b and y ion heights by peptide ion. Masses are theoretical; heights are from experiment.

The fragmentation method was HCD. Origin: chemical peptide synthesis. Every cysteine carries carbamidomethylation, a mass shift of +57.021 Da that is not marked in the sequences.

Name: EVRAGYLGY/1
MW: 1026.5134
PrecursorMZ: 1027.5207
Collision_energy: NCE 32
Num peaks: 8
239.1026 38 y2
385.2194 305 b3
513.2780 47 b5
676.3413 87 b6
789.4254 62 b7
799.4097 94 y7
846.4468 240 b8
898.4781 999 y8

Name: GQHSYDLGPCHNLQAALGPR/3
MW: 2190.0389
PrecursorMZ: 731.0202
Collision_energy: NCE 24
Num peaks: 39
175.1190 21 y1
186.0873 177 b2
272.1717 17 y2
323.1462 409 b3
329.1932 124 y3
410.1783 194 b4
442.2773 59 y4
513.3143 130 y5
538.8016 125 y10^2
573.2416 62 b5
584.3515 192 y6
618.8170 25 y11^2
626.7618 199 b11^2
667.3433 330 y12^2
683.7833 328 b12^2
688.2686 405 b6
695.8541 458 y13^2
712.4100 315 y7
740.3253 247 b13^2
752.3961 838 y14^2
801.3526 160 b7
804.3546 143 b14^2
809.9095 267 y15^2
825.4941 231 y8
839.8732 101 b15^2
858.3741 105 b8
875.3917 75 b16^2
891.4412 409 y16^2
931.9338 58 b17^2
934.9572 999 y17^2
939.5370 253 y9
960.4445 42 b18^2
1003.4867 552 y18^2
1076.5959 70 y10
1115.4575 50 b10
1236.6266 13 y11
1252.5164 15 b11
1333.6793 18 y12
1390.7008 13 y13

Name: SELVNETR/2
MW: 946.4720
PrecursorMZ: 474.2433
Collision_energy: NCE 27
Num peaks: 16
175.1190 34 y1
217.0819 920 b2
260.1297 4 y4^2
276.1666 143 y2
309.6639 19 y5^2
330.1660 384 b3
366.2060 98 y6^2
405.2092 79 y3
429.2344 42 b4
430.7273 4 y7^2
519.2521 873 y4
543.2773 3 b5
618.3206 814 y5
672.3199 4 b6
731.4046 999 y6
860.4472 20 y7

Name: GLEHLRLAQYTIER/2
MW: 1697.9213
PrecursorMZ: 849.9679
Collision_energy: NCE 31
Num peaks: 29
171.1128 28 b2
175.1190 780 y1
304.1616 49 y2
417.2456 54 y3
437.2143 152 b4
509.7932 100 b9^2
518.2933 52 y4
550.2984 134 b5
575.3224 31 y9^2
591.3250 107 b10^2
631.8644 78 y10^2
641.8488 200 b11^2
681.3566 59 y5
698.3908 25 b12^2
700.3939 999 y11^2
706.3995 118 b6
762.9121 98 b13^2
764.9152 30 y12^2
809.4152 85 y6
819.4835 58 b7
880.4523 175 y7
890.5207 81 b8
993.5364 237 y8
1018.5792 71 b9
1149.6375 18 y9
1181.6426 62 b10
1282.6902 62 b11
1395.7743 50 b12
1524.8169 338 b13

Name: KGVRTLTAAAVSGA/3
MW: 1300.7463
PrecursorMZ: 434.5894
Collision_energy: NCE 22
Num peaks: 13
147.0764 371 y2
234.1084 216 y3
285.1921 7 b3
449.7771 151 b9^2
485.2956 999 b10^2
509.2880 10 y11^2
534.8298 606 b11^2
578.3458 350 b12^2
606.8566 125 b13^2
655.4250 7 b6
756.4727 7 b7
898.5469 16 b9
969.5840 104 b10

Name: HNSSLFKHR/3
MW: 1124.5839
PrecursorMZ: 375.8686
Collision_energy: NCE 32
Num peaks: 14
156.5926 68 y2^2
175.1190 999 y1
220.6400 69 y3^2
252.1091 222 b2
294.1743 63 y4^2
312.1779 365 y2
339.1411 51 b3
426.1732 145 b4
437.7483 34 y7^2
440.2728 474 y3
539.2573 77 b5
587.3412 260 y4
700.4253 37 y5
787.4573 37 y6

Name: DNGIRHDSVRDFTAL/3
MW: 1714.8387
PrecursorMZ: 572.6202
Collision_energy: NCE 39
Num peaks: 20
132.1019 999 y1
203.1390 251 y2
230.0771 131 b2
287.0986 127 b3
404.6884 48 b7^2
448.2045 56 b8^2
556.2838 100 b5
575.7892 264 b10^2
633.3027 397 b11^2
658.8389 44 y11^2
693.3427 176 b6
706.8369 96 b12^2
715.3810 61 y12^2
722.3832 83 y6
743.8917 330 y13^2
757.3608 167 b13^2
792.8793 77 b14^2
808.3696 170 b7
908.4836 81 y8
1023.5106 37 y9

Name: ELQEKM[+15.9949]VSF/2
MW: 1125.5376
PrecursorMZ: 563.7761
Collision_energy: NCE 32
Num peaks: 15
166.0863 999 y1
243.1339 132 b2
253.1183 903 y2
371.1925 79 b3
388.1864 17 b6^2
442.7128 23 y7^2
499.2221 45 y4
500.2351 70 b4
627.3171 197 y5
628.3301 129 b5
756.3597 191 y6
775.3655 239 b6
874.4339 146 b7
884.4182 154 y7
961.4659 32 b8

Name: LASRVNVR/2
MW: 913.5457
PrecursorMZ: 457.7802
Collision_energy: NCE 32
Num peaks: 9
175.1190 999 y1
185.1284 291 b2
274.1874 290 y2
388.2303 130 y3
401.2381 80 y7^2
428.2616 147 b4
487.2987 397 y4
641.3729 183 b6
740.4413 165 b7